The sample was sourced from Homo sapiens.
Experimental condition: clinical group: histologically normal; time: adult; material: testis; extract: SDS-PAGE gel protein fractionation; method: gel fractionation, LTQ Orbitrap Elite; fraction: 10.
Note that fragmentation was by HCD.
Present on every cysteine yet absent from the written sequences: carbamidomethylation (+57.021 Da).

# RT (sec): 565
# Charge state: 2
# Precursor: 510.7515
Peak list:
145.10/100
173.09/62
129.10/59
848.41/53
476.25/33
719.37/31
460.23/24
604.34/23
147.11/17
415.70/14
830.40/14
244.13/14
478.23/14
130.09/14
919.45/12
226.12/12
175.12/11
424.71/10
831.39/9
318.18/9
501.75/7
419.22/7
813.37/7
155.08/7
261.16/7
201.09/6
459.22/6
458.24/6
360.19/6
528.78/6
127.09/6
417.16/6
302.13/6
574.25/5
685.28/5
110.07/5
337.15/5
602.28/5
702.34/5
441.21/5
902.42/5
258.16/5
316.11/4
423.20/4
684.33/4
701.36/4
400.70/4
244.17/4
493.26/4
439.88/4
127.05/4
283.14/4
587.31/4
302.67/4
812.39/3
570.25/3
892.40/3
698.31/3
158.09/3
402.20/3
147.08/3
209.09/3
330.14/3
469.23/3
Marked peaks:
147.11: y1
261.16: y2
318.18: y3
419.22: y4
476.25: y5
604.34: y6
302.67: y6++
719.37: y7
360.19: y7++
848.41: y8
424.71: y8++
919.45: y9
460.23: y9++
173.09: b2
302.13: b3
417.16: b4
602.28: b6
129.10: y1-H2O
130.09: y1-NH3
244.13: y2-NH3
402.20: y4-NH3
458.24: y5-H2O
459.22: y5-NH3
587.31: y6-NH3
701.36: y7-H2O
702.34: y7-NH3
830.40: y8-H2O
831.39: y8-NH3
415.70: y8-H2O++
902.42: y9-NH3
155.08: b2-H2O
145.10: a2
501.75: prec-H2O++
201.09: int AE
316.11: int AED
330.14: int GTGN
Plausible peptides: {"TAEDKGTGNK": "99%"}
PTMs: none; Chemical formula: C40H69N13O18; Calculated mass: 1019.4884 Da; Backbone bonds with an ion: 9 of 9; Taxon: Homo sapiens; Residues the ladder does not order: none